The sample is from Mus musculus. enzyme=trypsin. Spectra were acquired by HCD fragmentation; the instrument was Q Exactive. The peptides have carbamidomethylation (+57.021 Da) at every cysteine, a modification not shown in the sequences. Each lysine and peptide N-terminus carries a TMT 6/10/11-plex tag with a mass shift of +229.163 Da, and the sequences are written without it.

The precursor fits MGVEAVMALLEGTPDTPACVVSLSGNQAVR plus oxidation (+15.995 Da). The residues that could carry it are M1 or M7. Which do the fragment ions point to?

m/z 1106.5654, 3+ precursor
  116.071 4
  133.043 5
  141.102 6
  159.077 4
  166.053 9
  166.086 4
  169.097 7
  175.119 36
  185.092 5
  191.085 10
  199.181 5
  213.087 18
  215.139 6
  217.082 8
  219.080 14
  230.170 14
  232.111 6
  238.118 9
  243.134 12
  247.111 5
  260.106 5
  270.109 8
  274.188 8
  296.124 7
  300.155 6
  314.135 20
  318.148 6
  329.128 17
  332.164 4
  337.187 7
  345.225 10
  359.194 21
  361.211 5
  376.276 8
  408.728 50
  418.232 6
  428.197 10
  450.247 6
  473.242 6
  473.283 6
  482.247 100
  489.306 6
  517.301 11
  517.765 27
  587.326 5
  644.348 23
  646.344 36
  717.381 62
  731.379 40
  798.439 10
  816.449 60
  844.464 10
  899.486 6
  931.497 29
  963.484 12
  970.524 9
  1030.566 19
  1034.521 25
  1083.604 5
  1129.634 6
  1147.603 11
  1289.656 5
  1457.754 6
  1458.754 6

It sits on M7: MGVEAVM(ox)ALLEGTPDTPACVVSLSGNQAVR. There is a fit between b4 at 646.344, b5 at 717.381 and b6 at 816.449 and M7, and none between b4 at 646.344, b5 at 717.381 and b6 at 816.449 and M1.

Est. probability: 0.99
Annotation:
175.119  y1
274.188  y2
345.225  y3
473.283  y4
587.326  y5
644.348  y6
731.379  y7
844.464  y8
931.497  y9
1030.566  y10
1129.634  y11
1289.656  y12
1457.754  y14
361.211  b1
418.232  b2
517.301  b3
646.344  b4
717.381  b5
816.449  b6
963.484  b7
1034.521  b8
1147.603  b9
798.439  b6-H2O
899.486  b7-CH4SO
970.524  b8-CH4SO
1083.604  b9-CH4SO
489.306  a3
141.102  internal-PA-CO
159.077  internal-GT
169.097  internal-PA
185.092  internal-PD-CO
191.085  internal-M(ox)A-CO
213.087  internal-PD
215.139  internal-LE-CO
217.082  internal-DT
219.080  internal-M(ox)A
232.111  internal-CV-CO
243.134  internal-LE
247.111  internal-VM(ox)
260.106  internal-CV
296.124  internal-TPD-H2O
300.155  internal-VEA
314.135  internal-TPD
318.148  internal-AVM(ox)
329.128  internal-PAC
332.164  internal-M(ox)AL
428.197  internal-PACV
133.043  C(cam) immonium
230.170  intact tag
1458.754  y14 isotope